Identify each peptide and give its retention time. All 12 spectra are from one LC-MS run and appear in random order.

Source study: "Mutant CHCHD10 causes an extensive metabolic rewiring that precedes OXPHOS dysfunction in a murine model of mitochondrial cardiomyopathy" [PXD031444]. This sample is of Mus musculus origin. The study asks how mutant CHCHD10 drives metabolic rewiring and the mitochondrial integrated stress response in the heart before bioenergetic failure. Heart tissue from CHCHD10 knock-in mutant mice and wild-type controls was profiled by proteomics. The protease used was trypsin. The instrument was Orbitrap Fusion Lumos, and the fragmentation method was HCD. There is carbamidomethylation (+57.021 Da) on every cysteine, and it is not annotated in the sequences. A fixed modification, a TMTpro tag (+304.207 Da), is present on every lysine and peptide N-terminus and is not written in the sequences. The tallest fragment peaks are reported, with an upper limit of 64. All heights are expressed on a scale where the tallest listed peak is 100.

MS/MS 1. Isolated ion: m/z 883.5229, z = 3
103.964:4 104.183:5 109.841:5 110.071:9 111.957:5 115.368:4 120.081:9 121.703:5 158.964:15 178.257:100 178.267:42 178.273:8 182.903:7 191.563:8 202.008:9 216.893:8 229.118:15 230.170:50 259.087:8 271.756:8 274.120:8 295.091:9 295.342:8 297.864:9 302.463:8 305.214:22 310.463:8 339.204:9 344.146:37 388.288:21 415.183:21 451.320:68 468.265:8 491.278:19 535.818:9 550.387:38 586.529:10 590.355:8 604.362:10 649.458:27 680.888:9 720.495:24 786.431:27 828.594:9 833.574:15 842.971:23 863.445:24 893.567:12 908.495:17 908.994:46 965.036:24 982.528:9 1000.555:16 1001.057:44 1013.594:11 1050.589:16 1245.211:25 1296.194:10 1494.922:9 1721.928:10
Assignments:
immonium F 120.081
intact tag 305.214
y1 451.320
b2 491.278
y2 550.387
b3 604.362
y3 649.458
y4 720.495
b9^2 786.431
y5 833.574
b10^2 842.971
b6 863.445
y10^2 893.567
b11^2 908.495
b12^2 965.036
b13^2 1000.555
Peptide call: GELSGDFEKLMLAVVK
Match confidence: near certain
tR = 115.2 min

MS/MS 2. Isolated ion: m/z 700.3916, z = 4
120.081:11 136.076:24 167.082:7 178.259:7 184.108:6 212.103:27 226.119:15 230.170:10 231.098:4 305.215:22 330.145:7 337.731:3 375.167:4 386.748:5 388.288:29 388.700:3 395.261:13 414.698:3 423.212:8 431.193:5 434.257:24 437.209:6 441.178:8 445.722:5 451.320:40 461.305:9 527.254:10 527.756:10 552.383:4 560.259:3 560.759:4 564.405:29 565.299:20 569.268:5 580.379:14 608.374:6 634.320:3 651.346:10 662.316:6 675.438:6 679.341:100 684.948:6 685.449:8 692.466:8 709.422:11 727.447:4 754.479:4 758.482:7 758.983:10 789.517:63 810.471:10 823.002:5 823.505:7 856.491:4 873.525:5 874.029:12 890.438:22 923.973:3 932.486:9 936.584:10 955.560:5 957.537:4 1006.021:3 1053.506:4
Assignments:
immonium F 120.081
immonium Y 136.076
internal NP-28 184.108
internal NP 212.103
internal PQ 226.119
internal TE 231.098
intact tag 305.215
internal PNY 375.167
y4-17^2 386.748
y4^2 395.261
b1 434.257
y1 451.320
internal FK-28 552.383
y2 564.405
b2 565.299
internal FK 580.379
a3 651.346
b3-17 662.316
y3-17 675.438
b3 679.341
y6^2 684.948
y6^2 13C 685.449
y3 692.466
internal EFK 709.422
internal FKF 727.447
y7^2 758.482
y7^2 13C 758.983
y4 789.517
internal TEFK 810.471
y8^2 823.002
y8^2 13C 823.505
internal EFKF 856.491
y9^2 873.525
b5 890.438
y5 936.584
b6 1053.506
Peptide call: EMNPNYTEFKFPQIK
Match confidence: near certain
tR = 77.6 min

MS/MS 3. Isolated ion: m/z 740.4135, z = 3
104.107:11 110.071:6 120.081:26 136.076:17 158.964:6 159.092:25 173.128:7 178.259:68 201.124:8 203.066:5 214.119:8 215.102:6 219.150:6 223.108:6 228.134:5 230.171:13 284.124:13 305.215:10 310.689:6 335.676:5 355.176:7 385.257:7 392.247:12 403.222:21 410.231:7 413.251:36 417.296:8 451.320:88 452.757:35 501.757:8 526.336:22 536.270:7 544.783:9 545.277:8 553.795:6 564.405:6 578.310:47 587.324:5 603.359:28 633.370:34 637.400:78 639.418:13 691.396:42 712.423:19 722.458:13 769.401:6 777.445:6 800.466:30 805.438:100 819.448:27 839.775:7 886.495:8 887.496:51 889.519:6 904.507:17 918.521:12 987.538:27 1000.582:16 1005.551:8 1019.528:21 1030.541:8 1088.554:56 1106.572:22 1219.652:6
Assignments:
immonium Y 136.076
immonium W 159.092
internal SI-28 173.128
internal SI 201.124
internal DS 203.066
internal NV 214.119
internal VD 215.102
internal LN 228.134
intact tag 305.215
y2-17^2 310.689
b1 392.247
y1 451.320
b3 578.310
y2 637.400
b4 691.396
a5 777.445
y3 800.466
b5 805.438
b6-18 886.495
y4 887.496
b6 904.507
y5 1000.582
b7 1019.528
b8-18 1088.554
b8 1106.572
b9 1219.652
Peptide call: SADLNVDSIISYWK
Match confidence: near certain
tR = 105.9 min

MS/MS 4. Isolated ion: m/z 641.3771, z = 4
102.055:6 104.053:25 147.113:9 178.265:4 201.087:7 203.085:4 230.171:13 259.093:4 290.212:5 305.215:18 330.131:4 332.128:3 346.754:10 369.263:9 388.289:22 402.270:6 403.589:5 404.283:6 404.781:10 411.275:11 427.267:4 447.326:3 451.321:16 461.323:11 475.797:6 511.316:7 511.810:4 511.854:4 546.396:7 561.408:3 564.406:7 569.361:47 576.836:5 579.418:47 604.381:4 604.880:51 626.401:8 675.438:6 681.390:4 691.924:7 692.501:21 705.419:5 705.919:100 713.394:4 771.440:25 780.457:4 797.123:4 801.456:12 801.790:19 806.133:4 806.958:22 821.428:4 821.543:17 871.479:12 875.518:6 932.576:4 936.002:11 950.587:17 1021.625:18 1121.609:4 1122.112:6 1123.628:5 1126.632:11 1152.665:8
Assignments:
immonium E 102.055
immonium M 104.053
intact tag 305.215
b1^2 369.263
b2^2 404.781
y1 451.321
b3^2 461.323
y6^2 511.316
y2-18 546.396
y2 564.406
b5^2 569.361
y3-18 675.438
y11^2 821.428
y6 1021.625
Peptide call: KAIESM(+15.99)EQQLSELK
Match confidence: very likely
tR = 75.1 min

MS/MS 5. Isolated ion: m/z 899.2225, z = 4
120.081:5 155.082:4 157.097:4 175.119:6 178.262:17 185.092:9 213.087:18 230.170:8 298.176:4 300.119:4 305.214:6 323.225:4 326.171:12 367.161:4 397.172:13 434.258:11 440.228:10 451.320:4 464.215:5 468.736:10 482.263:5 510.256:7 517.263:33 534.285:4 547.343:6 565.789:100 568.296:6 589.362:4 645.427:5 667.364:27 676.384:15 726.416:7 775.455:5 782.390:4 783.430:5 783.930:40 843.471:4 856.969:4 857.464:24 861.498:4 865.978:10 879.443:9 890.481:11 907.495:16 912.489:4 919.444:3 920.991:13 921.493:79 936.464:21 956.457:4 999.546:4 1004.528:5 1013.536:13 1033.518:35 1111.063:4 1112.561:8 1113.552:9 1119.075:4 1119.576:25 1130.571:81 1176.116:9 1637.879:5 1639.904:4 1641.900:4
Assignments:
immonium F 120.081
internal PG 155.082
internal PS-28 157.097
y1 175.119
internal PS 185.092
internal PD 213.087
internal SPD 300.119
intact tag 305.214
internal PDL 326.171
internal PGPD 367.161
internal PSPD 397.172
b1 434.258
internal PPGPD 464.215
y8^2 468.736
internal PSPDL 510.256
y9^2 517.263
b2 547.343
y10^2 565.789
y4 568.296
y5 667.364
b3 676.384
b7^2 726.416
b4 775.455
y6 782.390
b8^2 783.930
b9^2 857.464
y7 879.443
b5 890.481
b10-18^2 912.489
y8-17 919.444
b10^2 921.493
y8 936.464
b12-18^2 1004.528
b12^2 1013.536
y9 1033.518
b14-17^2 1111.063
y10-18 1112.561
y10-17 1113.552
b14^2 1119.576
y10 1130.571
b15^2 1176.116
Peptide call: EIEVDEKDFQPSPDLIPPGPDVQHQR
Match confidence: near certain
tR = 68.9 min

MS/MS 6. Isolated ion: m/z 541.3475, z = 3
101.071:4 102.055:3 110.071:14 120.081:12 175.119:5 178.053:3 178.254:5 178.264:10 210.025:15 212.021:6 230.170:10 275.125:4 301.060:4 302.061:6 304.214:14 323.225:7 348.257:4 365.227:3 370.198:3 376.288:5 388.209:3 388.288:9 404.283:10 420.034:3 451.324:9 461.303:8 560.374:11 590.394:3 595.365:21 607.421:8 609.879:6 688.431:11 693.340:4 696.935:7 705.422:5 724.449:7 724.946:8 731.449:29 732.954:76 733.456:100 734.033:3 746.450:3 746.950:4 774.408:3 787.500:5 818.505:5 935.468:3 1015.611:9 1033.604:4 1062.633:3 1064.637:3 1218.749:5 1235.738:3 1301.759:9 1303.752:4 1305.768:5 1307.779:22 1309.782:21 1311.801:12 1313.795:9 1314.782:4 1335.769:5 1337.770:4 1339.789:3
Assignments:
immonium Q 101.071
y2^2 304.214
a1 376.288
b1 404.283
y1 451.324
b2 461.303
b3 560.374
y2-17 590.394
y2 607.421
y8^2 609.879
b4 688.431
y3-17 705.422
b5 787.500
y4-17 818.505
b7 1015.611
y8 1218.749
Peptide call: VGVQVLDRK
Match confidence: near certain
tR = 46.7 min

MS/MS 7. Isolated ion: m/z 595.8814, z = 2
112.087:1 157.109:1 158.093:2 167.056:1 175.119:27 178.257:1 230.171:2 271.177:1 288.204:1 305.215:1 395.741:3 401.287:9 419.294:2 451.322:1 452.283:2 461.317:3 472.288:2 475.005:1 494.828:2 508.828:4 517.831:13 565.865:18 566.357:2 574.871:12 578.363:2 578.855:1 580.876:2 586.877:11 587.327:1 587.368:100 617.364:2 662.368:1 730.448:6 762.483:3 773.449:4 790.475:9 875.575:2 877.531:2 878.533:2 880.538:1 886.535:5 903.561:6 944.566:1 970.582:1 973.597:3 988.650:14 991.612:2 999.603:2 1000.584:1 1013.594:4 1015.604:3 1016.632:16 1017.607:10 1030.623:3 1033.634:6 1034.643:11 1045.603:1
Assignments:
immonium R-17 112.087
y1-18 157.109
y1-17 158.093
y1 175.119
y2-17 271.177
y2 288.204
intact tag 305.215
b4^2 395.741
y3 401.287
b5^2 452.283
b1 461.317
b6^2 508.828
p-18^2 586.877
p-17^2 587.368
y5 617.364
y6 730.448
a4 762.483
b4-17 773.449
b4 790.475
b5-17 886.535
b5 903.561
Peptide call: RLSELLR
Match confidence: very likely
tR = 45.9 min

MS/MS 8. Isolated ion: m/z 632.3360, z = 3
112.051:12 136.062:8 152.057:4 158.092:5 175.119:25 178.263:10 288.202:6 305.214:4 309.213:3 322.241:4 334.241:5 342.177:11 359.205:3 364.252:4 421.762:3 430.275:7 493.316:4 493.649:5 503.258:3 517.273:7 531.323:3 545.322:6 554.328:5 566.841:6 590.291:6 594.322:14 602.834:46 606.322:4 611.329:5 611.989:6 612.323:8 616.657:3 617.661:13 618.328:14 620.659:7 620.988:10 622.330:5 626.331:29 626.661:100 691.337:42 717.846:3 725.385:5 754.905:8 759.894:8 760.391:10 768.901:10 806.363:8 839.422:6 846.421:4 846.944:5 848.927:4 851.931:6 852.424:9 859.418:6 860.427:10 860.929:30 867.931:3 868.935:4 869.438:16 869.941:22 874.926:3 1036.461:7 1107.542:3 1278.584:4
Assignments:
y1-17 158.092
y1 175.119
intact tag 305.214
b2^2 309.213
y3-17 342.177
y3 359.205
b4-17^2 421.762
b4^2 430.275
y5 503.258
b6^2 545.322
y6 590.291
b7-17^2 594.322
b7^2 602.834
p-18^3 626.331
p-17^3 626.661
y7 691.337
y13^2 717.846
b10^2 725.385
b11-18^2 759.894
b11-17^2 760.391
b11^2 768.901
y8 806.363
b13-18^2 851.931
b13-17^2 852.424
y10 1036.461
y12 1278.584
Peptide call: RRLETEDTSGSPSR
Match confidence: near certain
tR = 9.9 min

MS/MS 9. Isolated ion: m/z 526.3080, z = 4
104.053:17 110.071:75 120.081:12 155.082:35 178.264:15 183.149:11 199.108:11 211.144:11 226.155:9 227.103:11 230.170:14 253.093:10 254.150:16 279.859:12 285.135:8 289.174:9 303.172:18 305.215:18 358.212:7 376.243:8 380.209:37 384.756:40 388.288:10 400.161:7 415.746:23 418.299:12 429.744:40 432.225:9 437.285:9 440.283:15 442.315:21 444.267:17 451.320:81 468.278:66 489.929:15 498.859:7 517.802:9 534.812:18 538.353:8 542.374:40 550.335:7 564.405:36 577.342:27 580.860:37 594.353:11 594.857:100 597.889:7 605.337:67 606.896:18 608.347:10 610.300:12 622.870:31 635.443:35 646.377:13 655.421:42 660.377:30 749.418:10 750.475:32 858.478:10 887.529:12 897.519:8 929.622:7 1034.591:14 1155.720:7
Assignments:
immonium H 110.071
immonium F 120.081
internal PG 155.082
internal PI-28 183.149
internal PI 211.144
internal HD 253.093
internal PGV 254.150
internal FH 285.135
b2^2 303.172
intact tag 305.215
internal PIF 358.212
b4^2 380.209
internal FHD 400.161
b5^2 429.744
a1 440.283
y5^2 444.267
y1 451.320
b1 468.278
b10^3 489.929
y6^2 517.802
b7^2 534.812
y2 564.405
a2 577.342
b2 605.337
b8^2 608.347
internal PIFHD 610.300
y8^2 622.870
y3 635.443
y4 750.475
b5 858.478
y5 887.529
y6 1034.591
Peptide call: YHPGVPIFHDALK
Match confidence: near certain
tR = 57.1 min

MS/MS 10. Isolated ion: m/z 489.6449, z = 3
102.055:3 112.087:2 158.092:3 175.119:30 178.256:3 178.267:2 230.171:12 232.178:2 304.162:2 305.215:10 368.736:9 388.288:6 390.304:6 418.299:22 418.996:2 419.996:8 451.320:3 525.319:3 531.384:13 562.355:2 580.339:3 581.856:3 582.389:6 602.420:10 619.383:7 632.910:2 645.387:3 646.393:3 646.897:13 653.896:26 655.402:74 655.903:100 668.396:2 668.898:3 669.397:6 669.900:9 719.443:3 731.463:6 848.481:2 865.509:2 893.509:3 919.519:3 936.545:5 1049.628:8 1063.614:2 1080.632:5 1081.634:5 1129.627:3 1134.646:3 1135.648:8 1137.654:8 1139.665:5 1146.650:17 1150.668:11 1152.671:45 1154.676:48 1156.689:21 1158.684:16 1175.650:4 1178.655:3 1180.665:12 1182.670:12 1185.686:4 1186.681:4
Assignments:
immonium E 102.055
immonium R-17 112.087
y1-17 158.092
y1 175.119
y2 304.162
intact tag 305.215
y3^2 368.736
a1 390.304
b1 418.299
y6^2 525.319
b2 531.384
b5^2 582.389
b3 602.420
y3-17 719.443
b4 731.463
y4-17 848.481
y4 865.509
y5-17 919.519
y5 936.545
y6 1049.628
Peptide call: LLAEKER
Match confidence: near certain
tR = 37.2 min

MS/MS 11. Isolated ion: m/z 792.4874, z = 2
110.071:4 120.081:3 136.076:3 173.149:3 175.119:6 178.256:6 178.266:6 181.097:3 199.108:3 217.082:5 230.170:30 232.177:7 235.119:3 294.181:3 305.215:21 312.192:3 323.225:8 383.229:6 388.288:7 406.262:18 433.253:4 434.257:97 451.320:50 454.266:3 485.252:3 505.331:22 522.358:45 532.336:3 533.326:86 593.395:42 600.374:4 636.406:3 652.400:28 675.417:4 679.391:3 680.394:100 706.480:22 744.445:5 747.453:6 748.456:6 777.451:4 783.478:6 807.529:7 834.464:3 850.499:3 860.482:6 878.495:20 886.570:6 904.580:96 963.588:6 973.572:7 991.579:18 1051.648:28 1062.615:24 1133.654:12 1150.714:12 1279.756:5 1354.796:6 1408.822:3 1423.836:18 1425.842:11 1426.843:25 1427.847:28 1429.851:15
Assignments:
immonium F 120.081
internal PT-18 181.097
internal PT 199.108
internal PTL-18 294.181
intact tag 305.215
internal PTL 312.192
internal PTLA 383.229
a1 406.262
b1 434.257
y1 451.320
internal PTLAA 454.266
a2 505.331
y2 522.358
b2 533.326
y3 593.395
a3 652.400
b3 680.394
y4 706.480
b4 777.451
p-18^2 783.478
y5 807.529
a5 850.499
b5-18 860.482
b5 878.495
y6-18 886.570
y6 904.580
a6 963.588
b6-18 973.572
b6 991.579
y7 1051.648
b7 1062.615
b8 1133.654
y8 1150.714
Peptide call: EVFPTLAAK
Match confidence: near certain
tR = 67.3 min

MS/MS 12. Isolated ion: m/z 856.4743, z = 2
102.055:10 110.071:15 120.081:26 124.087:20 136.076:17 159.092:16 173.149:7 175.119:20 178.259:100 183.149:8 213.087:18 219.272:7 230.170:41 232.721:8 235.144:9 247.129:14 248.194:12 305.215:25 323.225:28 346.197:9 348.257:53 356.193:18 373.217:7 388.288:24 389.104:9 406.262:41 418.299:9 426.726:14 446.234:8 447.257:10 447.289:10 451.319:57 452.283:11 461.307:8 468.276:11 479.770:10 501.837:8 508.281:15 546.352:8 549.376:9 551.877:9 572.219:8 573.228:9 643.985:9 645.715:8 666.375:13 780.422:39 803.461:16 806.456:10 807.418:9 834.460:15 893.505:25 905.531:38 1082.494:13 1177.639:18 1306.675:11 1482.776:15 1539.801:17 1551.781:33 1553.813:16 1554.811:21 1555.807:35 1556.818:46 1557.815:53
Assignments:
immonium E 102.055
immonium F 120.081
immonium W 159.092
y1 175.119
intact tag 305.215
y3-17 356.193
y3 373.217
b1 406.262
b5 806.456
y6 807.418
b6 905.531
y10 1177.639
y11 1306.675
Peptide call: TEASLVWFTPTR
Match confidence: near certain
tR = 78.1 min